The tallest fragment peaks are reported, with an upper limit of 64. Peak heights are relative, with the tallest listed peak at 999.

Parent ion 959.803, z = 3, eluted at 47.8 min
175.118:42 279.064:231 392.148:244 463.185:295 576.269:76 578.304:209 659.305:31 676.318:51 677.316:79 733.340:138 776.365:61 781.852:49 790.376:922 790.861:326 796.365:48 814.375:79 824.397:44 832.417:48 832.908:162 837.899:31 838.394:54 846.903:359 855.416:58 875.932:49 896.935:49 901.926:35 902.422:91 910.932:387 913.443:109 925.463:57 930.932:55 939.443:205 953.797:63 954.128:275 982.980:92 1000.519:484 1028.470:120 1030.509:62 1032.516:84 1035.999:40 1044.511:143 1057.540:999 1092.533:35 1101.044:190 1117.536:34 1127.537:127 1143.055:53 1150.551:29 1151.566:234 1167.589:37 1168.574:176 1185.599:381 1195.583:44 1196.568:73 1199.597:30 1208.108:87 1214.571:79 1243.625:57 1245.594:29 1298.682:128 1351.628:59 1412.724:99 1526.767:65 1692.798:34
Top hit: DM(diox)LALTHVDVSHNNLQGPIPDNAAFR
Estimated confidence: 85%
PTMs: dioxidation on M2
Calculated mass: 2876.3875 Da
Backbone bonds with an ion: 19 of 25
Precursor neutral mass: 2876.387 Da
Order not shown by the fragments: D1-M2, P18-I19, P20-D21, N22-F25
Interpreted peaks:
175.118 42 y1
279.064 231 b2
392.148 244 b3
463.185 295 b4
576.269 76 b5
578.304 209 y5
659.305 31 b6-H2O
676.318 51 b12^2
677.316 79 b6
733.340 138 b13^2
776.365 61 n/a
781.852 49 b14-NH3^2
790.376 922 y7
790.861 326 n/a
796.365 48 b7-H2O
814.375 79 b7
824.397 44 n/a
832.417 48 y15^2
832.908 162 n/a
837.899 31 b15-H2O^2
838.394 54 b15-NH3^2
846.903 359 b15^2
855.416 58 n/a
875.932 49 y16^2
896.935 49 n/a
901.926 35 b16-H2O^2
902.422 91 b16-NH3^2
910.932 387 b16^2
913.443 109 b8
925.463 57 y17^2
930.932 55 b17-NH3^2
939.443 205 b17^2
953.797 63 precursor-H2O^3
954.128 275 precursor-NH3^3
982.980 92 y18^2
1000.519 484 y9
1028.470 120 b9
1030.509 62 n/a
1032.516 84 y19^2
1035.999 40 b19-NH3^2
1044.511 143 b19^2
1057.540 999 y10
1092.533 35 y20-NH3^2
1101.044 190 y20^2
1117.536 34 n/a
1127.537 127 b10
1143.055 53 y21-NH3^2
1150.551 29 b21^2
1151.566 234 y21^2
1167.589 37 y11-H2O
1168.574 176 y11-NH3
1185.599 381 y11
1195.583 44 n/a
1196.568 73 b11-H2O
1199.597 30 y22-NH3^2
1208.108 87 y22^2
1214.571 79 b11
1243.625 57 y23^2
1245.594 29 n/a
1298.682 128 y12
1351.628 59 b12
1412.724 99 y13
1526.767 65 y14
1692.798 34 b15

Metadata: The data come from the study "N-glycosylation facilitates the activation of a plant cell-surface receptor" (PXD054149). The sample derives from Arabidopsis thaliana. Experimental condition: material: seedlings, MIK2-HA gel band; genotype: 35S::MIK2-HA overexpression; time: 2 weeks; medium: 1/2 MS plates; extract: anti-HA immunoprecipitation, in-gel trypsin digest. Peptides were produced with trypsin as the protease. Mass spectrometer: Orbitrap Fusion Lumos. Fragmentation method: HCD.